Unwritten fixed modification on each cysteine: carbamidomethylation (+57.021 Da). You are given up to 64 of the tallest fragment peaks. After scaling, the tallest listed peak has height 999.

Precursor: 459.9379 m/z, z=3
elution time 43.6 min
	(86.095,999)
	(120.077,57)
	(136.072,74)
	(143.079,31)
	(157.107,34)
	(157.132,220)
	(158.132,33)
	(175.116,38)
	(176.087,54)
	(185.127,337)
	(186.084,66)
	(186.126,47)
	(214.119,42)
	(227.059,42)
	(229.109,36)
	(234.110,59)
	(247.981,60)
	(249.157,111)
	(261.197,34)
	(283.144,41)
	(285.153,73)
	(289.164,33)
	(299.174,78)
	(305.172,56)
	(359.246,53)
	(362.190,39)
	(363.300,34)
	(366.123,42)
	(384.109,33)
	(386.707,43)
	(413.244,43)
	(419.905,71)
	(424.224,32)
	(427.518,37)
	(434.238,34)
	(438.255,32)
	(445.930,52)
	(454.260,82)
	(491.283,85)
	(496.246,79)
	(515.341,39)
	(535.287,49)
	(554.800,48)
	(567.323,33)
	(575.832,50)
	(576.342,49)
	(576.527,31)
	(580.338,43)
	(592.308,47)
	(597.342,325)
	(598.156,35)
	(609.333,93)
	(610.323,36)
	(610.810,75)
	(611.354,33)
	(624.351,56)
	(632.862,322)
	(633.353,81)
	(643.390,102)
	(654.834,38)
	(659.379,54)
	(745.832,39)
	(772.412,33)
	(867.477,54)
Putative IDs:
1. LANVLHAK(+43.01)ELAR, probability 85%
2. another sequence or form, probability 15%
Mods: carbamylation on K8
Mass error: +2.2 ppm
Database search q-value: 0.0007
Source protein: Short-chain dehydrogenase TIC 32 (L484_024263, W9QPK6)
Position in protein: 200-211
Measured neutral mass: 1376.792 Da
Order taken from the database: V4-L5, H6-A7, K8-E9, L10-A11
Matched peaks: 86.10 = imm. L/I | 185.13 = b2 | 597.34 = y10^2 | 632.86 = y11^2 | 157.13 = a2 | 454.26 = precursor-17^3 | 299.17 = b3 | 285.15 = int(ANV) | 624.35 = y11-17^2 | 659.38 = y5 | 867.48 = y7 | 359.25 = y3 | 214.12 = int(NV) | 175.12 = y1 | 157.11 = y1-18 | 434.24 = y7^2

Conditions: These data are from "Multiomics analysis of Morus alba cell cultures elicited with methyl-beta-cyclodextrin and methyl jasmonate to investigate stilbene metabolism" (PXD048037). Species: Morus alba. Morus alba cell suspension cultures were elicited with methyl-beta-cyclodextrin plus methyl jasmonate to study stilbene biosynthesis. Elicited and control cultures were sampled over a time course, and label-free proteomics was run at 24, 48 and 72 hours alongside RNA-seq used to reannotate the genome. Recorded for this sample: material: suspension culture cells; extract: total protein, phenol extraction, tryptic digest. The protein sample was treated with trypsin for digestion. Fragmentation was carried out by CID, with 6550 iFunnel Q-TOF LC/MS as the instrument.